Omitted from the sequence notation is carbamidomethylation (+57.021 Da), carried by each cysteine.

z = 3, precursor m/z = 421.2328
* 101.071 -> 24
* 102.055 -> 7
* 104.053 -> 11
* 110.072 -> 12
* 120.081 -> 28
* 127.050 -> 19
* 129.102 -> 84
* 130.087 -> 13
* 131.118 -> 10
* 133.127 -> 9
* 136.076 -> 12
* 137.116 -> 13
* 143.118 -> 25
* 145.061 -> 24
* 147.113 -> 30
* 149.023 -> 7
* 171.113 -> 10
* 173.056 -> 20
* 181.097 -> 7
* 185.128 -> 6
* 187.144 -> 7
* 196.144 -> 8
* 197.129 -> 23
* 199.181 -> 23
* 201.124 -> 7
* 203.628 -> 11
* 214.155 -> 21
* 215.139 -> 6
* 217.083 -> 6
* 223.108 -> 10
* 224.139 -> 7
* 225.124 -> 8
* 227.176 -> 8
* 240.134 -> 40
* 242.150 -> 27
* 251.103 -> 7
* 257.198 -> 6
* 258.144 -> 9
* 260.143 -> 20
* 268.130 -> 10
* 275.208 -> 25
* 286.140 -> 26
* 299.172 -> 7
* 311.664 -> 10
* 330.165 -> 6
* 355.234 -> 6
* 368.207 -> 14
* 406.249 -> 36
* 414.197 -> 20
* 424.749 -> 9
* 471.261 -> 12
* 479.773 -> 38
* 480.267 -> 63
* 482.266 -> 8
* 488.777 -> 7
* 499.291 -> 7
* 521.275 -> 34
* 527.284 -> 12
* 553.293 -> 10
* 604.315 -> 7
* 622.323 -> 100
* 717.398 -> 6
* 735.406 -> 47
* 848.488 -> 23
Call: DGLQLLTDMKK
Estimated confidence: very high
Formula: C54H96N14O18S | Theoretical neutral mass: 1260.6748 Da | Share of listed intensity explained: 79% | Protein: Pentatricopeptide repeat-containing protein 1, mitochondrial (PTCD1, O75127) | Location: 570-580 | Organism: Homo sapiens
Peak assignments:
  101.071 Imm-Q
  104.053 Imm-M
  129.102 y1-H2O
  130.087 y1-NH3
  143.118 internal-GL-CO
  145.061 a2
  147.113 y1
  171.113 internal-GL
  173.056 b2
  187.144 internal-LT-CO
  197.129 internal-LT-H2O
  199.181 internal-LL-CO
  203.628 y3 2+
  214.155 internal-LQ-CO
  215.139 internal-LT
  217.083 internal-TD
  227.176 internal-LL
  242.150 internal-LQ
  257.198 y2-H2O
  258.144 a3
  260.143 internal-MK
  268.130 b3-H2O
  275.208 y2
  286.140 b3
  299.172 internal-GLQ
  311.664 y5 2+
  330.165 internal-LTD
  355.234 internal-LQL
  368.207 y6 2+
  406.249 y3
  414.197 b4
  424.749 y7 2+
  479.773 y8-H2O 2+
  480.267 y8-NH3 2+
  488.777 y8 2+
  499.291 a5
  521.275 y4
  527.284 b5
  604.315 y5-H2O
  622.323 y5
  717.398 y6-H2O
  735.406 y6
  848.488 y7

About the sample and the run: Species of origin: Homo sapiens. The sample: extract: whole proteome; method: triplex SILAC (light/medium/heavy), basic reversed-phase fractionation, Q Exactive; silac mix: light DMSO, medium lenalidomide 1 uM, heavy lenalidomide 10 uM; fraction: 07. The proteins underwent trypsin digestion. Fragmentation method: HCD.